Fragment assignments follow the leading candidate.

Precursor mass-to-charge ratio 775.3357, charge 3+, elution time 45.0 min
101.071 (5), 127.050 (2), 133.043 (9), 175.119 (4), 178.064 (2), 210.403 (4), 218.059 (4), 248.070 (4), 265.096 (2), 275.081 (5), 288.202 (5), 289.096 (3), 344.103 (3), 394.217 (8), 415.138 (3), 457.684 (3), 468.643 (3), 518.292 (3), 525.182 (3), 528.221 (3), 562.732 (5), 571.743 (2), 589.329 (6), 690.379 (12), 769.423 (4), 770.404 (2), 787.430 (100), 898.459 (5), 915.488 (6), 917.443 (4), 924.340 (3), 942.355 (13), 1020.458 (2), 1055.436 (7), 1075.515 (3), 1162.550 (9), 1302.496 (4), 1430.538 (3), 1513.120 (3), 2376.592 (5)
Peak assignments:
| m/z | ion |
|---|---|
| 175.119 | y1 +R |
| 288.202 | y2 +I |
| 518.292 | y4 +TE |
| 589.329 | y5 +A |
| 690.379 | y6 +T |
| 787.430 | y7 +P |
| 394.217 | y7++ |
| 915.488 | y8 +Q |
| 1075.515 | y9 +C(cam) |
| 1162.550 | y10 +S |
| 218.059 | b2 +C(cam)G |
| 275.081 | b3 +G |
| 468.643 | b8++ |
| 525.182 | b9++ +L |
| 769.423 | y7-H2O |
| 770.404 | y7-NH3 |
| 898.459 | y8-NH3 |
| 133.043 | a1 |
| 248.070 | int. SC(cam) |
| 289.096 | int. C(cam)Q |
| 415.138 | int. C(cam)TH(ox) |
| 101.071 | imm Q |
Call: C(cam)GGC(cam)C(cam)TH(ox)SLLSC(cam)QPTATEIR (0.70)

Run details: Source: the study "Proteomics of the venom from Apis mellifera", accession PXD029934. The origin of the sample is Apis mellifera. Crude venom squeezed from glands and reservoirs into water; reduced, alkylated, trypsin-digested, desalted on C18; nano-LC on Acclaim PepMap C18 (123 min gradient) with Q Exactive HF-X, label-free data-dependent acquisition. Sample details: material: crude venom. Enzyme: trypsin. What were the spectra measured on? Q Exactive HF-X.